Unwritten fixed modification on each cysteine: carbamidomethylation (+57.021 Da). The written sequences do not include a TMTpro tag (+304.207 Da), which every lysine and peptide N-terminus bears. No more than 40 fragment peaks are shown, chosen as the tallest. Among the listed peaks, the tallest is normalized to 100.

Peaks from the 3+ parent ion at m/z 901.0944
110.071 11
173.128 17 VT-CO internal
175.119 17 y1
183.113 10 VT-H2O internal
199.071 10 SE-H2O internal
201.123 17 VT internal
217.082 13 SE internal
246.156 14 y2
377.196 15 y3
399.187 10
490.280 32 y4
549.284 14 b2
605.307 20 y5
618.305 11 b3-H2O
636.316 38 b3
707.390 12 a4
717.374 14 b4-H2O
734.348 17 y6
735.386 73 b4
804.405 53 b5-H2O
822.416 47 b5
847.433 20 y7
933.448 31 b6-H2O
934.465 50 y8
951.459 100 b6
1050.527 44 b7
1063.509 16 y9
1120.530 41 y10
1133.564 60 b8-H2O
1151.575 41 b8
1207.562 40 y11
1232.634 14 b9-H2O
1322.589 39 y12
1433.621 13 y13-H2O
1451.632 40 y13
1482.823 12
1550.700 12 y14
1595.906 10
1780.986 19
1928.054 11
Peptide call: EDSVSEVTVEDSGESLEDLMAR - 99%
Calculated monoisotopic mass: 2700.2608 Da; Error: +0.2 ppm; Explained intensity: 93%; Bond coverage: 20 of 21; Precursor neutral mass: 2700.261 Da; Order taken from the database: E1-D2

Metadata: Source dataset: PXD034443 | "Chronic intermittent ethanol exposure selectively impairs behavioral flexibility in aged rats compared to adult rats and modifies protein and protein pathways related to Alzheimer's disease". The sample was taken from Rattus norvegicus. Sample details: material: hippocampus; time: young adult (8 weeks old at start); tmt mix: ethanol gavage and water gavage rats; fraction: 24. The peptides come from proteins digested with trypsin. Note that the instrument was Q Exactive HF.